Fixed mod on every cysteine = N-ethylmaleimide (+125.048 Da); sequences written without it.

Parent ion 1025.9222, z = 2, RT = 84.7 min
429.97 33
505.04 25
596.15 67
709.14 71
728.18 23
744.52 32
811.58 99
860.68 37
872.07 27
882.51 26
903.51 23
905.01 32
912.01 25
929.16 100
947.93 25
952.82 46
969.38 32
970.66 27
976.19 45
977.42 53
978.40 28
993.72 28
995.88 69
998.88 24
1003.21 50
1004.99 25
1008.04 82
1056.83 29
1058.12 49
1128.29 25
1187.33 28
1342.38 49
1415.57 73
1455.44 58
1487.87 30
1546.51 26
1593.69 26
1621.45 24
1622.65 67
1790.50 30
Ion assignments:
505.04 → b4
596.15 → y5
709.14 → y6
929.16 → y8
952.82 → y15^2+
1187.33 → y10
1342.38 → b10
1415.57 → y11
1455.44 → b11
1546.51 → y12
1790.50 → y14
Hits:
* FIDEMCEEGYINDYGK, 0.99
Chemical formula: C90H127N19O32S2; Calculated monoisotopic mass: 2049.8336 Da; Mass error: -1.8 ppm; Explained intensity: 34%; Backbone bonds with an ion: 8 of 15

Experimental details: The proteins were cleaved with trypsin. MS/MS on Orbitrap Fusion Lumos, fragmentation by CID. Expect fragment mass errors of up to 0.5 m/z.